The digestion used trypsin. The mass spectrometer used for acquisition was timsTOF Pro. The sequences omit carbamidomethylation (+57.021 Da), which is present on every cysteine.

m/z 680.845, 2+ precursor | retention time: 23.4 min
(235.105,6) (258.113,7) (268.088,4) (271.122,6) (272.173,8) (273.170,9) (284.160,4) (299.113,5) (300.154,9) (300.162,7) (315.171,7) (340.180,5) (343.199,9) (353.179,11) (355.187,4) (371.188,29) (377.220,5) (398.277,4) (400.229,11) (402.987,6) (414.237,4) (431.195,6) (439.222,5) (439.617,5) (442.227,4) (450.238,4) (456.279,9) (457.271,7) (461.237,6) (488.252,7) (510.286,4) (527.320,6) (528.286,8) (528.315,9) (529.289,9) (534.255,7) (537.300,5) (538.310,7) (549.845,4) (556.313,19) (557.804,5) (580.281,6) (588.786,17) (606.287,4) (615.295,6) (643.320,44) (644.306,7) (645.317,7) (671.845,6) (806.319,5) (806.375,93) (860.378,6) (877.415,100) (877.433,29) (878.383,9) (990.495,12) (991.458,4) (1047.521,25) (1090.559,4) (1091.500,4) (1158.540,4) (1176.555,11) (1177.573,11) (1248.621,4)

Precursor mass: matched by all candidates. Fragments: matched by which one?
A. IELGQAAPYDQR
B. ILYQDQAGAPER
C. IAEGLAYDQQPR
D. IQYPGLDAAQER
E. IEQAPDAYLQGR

IAEGLAYDQQPR, choice C. b and y ions that find a matching peak: 0 for A, 0 for B, 11 for C, 0 for D and 3 for E.

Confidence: 0.99
Fragment ions:
ion	m/z
y2	272.173
y3	400.229
y4	528.286
y5	643.320
y6	806.375
y7	877.415
y8	990.495
y9	1047.521
y10	1176.555
y10++	588.786
b4	371.188
y7-NH3	860.378
y10-H2O	1158.540
y11-H2O++	615.295
b4-H2O	353.179
b6-H2O	537.300
parent-H2O++	671.845
internal AY	235.105
internal EGL	300.154